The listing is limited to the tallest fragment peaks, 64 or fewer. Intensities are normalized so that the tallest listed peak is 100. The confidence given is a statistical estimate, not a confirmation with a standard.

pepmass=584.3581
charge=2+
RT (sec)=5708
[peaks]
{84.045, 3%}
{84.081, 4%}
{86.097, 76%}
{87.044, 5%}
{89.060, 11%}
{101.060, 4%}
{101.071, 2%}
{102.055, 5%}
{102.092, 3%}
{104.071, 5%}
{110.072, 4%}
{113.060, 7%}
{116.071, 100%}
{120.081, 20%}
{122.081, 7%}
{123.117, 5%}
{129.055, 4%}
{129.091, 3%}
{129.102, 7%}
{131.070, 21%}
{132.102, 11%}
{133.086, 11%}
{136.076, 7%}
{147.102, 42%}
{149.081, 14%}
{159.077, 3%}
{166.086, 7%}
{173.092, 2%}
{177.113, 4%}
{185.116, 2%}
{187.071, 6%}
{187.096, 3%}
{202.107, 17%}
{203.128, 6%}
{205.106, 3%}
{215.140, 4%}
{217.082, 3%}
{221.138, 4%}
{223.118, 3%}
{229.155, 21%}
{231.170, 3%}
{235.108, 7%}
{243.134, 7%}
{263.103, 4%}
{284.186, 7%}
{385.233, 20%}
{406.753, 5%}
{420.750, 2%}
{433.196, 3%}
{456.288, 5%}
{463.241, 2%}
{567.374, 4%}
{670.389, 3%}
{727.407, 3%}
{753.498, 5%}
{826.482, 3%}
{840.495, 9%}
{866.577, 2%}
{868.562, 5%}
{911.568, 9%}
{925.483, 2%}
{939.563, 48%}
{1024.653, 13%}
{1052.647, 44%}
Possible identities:
1. GEITLRGLVLP: high, 98%
Calculated mass: 1166.7023 Da | Mass error: -0.6 ppm | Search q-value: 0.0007 | Organism: Homo sapiens | Neutral mass: 1166.702 Da | Residues the ladder does not order: G1-E2, T4-R6
Peak assignments: 116.071 = y1, 229.155 = y2, 868.562 = y8, 187.071 = b2, 670.389 = b6, 727.407 = b7, 840.495 = b8, 420.750 = b8^2, 939.563 = b9, 1052.647 = b10, 159.077 = a2, 911.568 = a9, 1024.653 = a10, 215.140 = internal-IT, 243.134 = internal-EI, 84.045 = immonium E-H2O, 86.097 = immonium L/I, 102.055 = immonium E

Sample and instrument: Derived from Homo sapiens. Conditions of this sample: strain: HMy2.C1R transfected with HLA-B*40:02; material: B lymphoblastoid cells; extract: HLA class I-bound peptides (W6/32 immunoaffinity, acid elution). The experiment did not involve protease digestion of the sample. Instrument: Q Exactive; fragmentation: HCD.